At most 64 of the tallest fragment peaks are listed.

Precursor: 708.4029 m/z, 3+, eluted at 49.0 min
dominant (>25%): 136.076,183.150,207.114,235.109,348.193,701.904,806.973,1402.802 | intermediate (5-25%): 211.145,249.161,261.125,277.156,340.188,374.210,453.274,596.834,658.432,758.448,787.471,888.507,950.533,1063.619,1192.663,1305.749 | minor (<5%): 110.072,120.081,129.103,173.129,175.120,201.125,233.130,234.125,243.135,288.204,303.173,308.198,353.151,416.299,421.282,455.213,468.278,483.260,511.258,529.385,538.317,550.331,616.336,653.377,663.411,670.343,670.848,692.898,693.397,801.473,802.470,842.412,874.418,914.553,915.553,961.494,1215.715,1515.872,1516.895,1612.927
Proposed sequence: AYLYPLPIELYEELKIR, very high
Modifications: none; Theoretical neutral mass: 2122.1714 Da; Backbone bonds with an ion: 15 of 16; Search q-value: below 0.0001; Protein match: Acetate kinase (ackA, Q726S6); Protein positions: 163-179; Organism: Nitratidesulfovibrio vulgaris
Peak labels: y_11 2+ 701.904 | b_2 235.109 | a_2 207.114 | y_11 1402.802 | b_3 348.193 | immonium Y 136.076 | y_13 2+ 806.973 | int PL-CO 183.150 | y_9 1192.663 | int PL 211.145 | y_7 950.533 | y_14 2+ 888.507 | y_8 1063.619 | int YL-CO 249.161 | y_12 2+ 758.448 | int PIE 340.188 | y_6 787.471 | int YP 261.125 | int YL 277.156 | int LYP 374.210 | int LPIE 453.274 | y_10 1305.749 | y_9 2+ 596.834 | y_5 658.432 | y_1 175.120 | y_3 416.299 | y_10 2+ 653.377 | int YP-CO 233.130 | y_4 529.385 | a_4 483.260 | y_2 288.204 | int PLPIEL 663.411 | y_12 1515.872 | y_13 1612.927 | int PLP 308.198 | b_4 511.258 | int PLPI 421.282 | int PIELY 616.336 | y_11-NH3 2+ 693.397 | y_11-H2O 2+ 692.898 | int IE 243.135

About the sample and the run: The study's record names Nitratidesulfovibrio vulgaris str. Hildenborough and Methanococcus maripaludis S2. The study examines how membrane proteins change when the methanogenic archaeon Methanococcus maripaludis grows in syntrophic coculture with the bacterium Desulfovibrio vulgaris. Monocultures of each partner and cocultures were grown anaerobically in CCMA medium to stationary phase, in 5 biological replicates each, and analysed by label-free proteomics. Conditions of this sample: material: whole cells; medium: CCMA medium, anaerobic, 37 °C; time: stationary phase. Proteolysis was carried out with trypsin. Fragmentation: HCD; instrument: Orbitrap Exploris 480.